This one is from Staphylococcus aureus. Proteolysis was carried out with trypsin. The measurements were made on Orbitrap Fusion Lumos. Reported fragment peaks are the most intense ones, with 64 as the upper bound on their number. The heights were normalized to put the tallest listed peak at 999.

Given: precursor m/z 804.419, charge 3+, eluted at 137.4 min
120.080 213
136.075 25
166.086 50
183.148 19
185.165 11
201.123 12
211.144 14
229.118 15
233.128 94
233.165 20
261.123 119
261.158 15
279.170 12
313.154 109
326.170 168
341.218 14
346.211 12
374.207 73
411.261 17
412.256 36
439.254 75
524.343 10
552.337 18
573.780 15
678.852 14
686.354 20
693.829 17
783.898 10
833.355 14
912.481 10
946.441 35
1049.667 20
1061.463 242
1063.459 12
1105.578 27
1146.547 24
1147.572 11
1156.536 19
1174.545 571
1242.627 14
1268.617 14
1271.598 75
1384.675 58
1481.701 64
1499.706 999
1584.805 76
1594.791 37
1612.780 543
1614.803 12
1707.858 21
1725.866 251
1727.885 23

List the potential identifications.
LSNEHDHLDIPIDLLPYLFF
Match confidence: strong, 90%
Other possibilities: -

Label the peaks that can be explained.
imm(F) 120.080; imm(Y) 136.075; y1 166.086; int(IP-CO) 183.148; b2 201.123; int(IP) 211.144; int(LD) 229.118; int(PY-CO) 233.128; int(LF-CO) 233.165; int(PY) 261.123; int(LF) 261.158; y2 313.154; int(DIP) 326.170; int(LPY) 374.207; int(LDIP) 439.254; int(PIDLL) 552.337; y5 686.354; b7 833.355; b8 946.441; b9 1061.463; a10 1146.547; b10-H2O 1156.536; b10 1174.545; b11 1271.598; b12 1384.675; b13-H2O 1481.701; b13 1499.706; a14 1584.805; b14-H2O 1594.791; b14 1612.780; b15-H2O 1707.858; b15 1725.866